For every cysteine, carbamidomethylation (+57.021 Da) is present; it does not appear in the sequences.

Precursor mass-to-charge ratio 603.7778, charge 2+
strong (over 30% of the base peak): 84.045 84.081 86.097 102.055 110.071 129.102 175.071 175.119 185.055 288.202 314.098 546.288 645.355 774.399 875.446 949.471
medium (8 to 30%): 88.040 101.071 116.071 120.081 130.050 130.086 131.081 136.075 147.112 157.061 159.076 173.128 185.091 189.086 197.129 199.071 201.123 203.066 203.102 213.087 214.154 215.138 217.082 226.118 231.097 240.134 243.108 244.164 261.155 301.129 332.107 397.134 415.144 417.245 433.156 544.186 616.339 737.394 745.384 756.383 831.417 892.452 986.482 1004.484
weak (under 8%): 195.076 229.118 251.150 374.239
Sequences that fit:
1) DSETEVEELR - 99%
PTMs: none
Chemical formula: C48H79N13O23
Monoisotopic mass: 1205.5412 Da
Error: -0.1 ppm
Share of listed intensity explained: 64%
Cleavages seen: 8 of 9
Protein: Oxidation resistance protein 1 (Oxr1, Q4KMM3)
Neutral mass: 1205.541 Da
Interpreted peaks: y7 at 875.45 | y5 at 645.36 | imm L/I at 86.10 | y4 at 546.29 | y6 at 774.40 | imm E at 102.06 | y1 at 175.12 | a2 at 175.07 | y2 at 288.20 | imm E-H2O at 84.05 | b3-H2O at 314.10 | b2-H2O at 185.06 | b2 at 203.07 | y3 at 417.25 | internal ET-H2O at 213.09 | y8 at 1004.48 | internal ET at 231.10 | internal SE-H2O at 199.07 | b4-H2O at 415.14 | a1 at 88.04 | y8-H2O at 986.48 | internal SE at 217.08 | y6-H2O at 756.38 | b3 at 332.11 | internal ET-CO at 203.10 | internal EV-CO at 201.12 | b4 at 433.16 | internal SE-CO at 189.09 | b5-H2O at 544.19 | internal EV at 229.12
Likely co-fragmented peptide: GTVGFENQINK, 2+, precursor 603.81. Ions: y1 at 147.11 | b2 at 159.08 | y2 at 261.16 | y3 at 374.24 | y5 at 616.34 | y6 at 745.38 | y7 at 892.45 | y8 at 949.47

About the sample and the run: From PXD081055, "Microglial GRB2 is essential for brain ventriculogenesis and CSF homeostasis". The sample was prepared from Mus musculus. Conditions of this sample: material: whole brain; genotype: microglia-specific Grb2 knockout (Cx3cr1-Cre Grb2 fl/fl); health: hydrocephalus. The enzyme used for digestion was trypsin. MS instrument: Q Exactive Plus | fragmentation: HCD.